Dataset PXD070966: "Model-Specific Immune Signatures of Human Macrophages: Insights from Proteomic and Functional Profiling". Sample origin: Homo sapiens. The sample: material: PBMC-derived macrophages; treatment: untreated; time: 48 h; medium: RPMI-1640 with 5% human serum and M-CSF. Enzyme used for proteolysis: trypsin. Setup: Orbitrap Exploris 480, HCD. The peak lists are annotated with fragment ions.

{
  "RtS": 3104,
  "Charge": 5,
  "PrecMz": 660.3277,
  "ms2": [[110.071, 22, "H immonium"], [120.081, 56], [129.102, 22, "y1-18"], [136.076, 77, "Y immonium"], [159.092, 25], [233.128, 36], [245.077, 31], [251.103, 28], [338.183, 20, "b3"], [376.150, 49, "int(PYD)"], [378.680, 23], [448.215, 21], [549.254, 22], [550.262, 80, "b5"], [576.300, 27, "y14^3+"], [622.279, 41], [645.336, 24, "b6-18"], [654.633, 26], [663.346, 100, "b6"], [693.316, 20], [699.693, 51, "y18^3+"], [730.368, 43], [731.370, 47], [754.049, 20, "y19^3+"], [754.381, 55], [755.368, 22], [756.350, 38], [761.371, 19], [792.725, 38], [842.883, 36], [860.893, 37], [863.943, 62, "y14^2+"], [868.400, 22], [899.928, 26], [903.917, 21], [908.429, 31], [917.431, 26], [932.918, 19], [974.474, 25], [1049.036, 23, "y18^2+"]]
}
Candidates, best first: {"HSLPDLPYDYGALEPHINAQIM(ox)QLH(cam)HSK": "10%", "HSLPDLPYDYGALEPHINAQIM(ox)QLHH(cam)SK": "10%", "HSLPDLPYDYGALEPH(cam)INAQIM(ox)QLHHSK": "10%", "something else": "70%"}
Same sequence; the site is what is uncertain.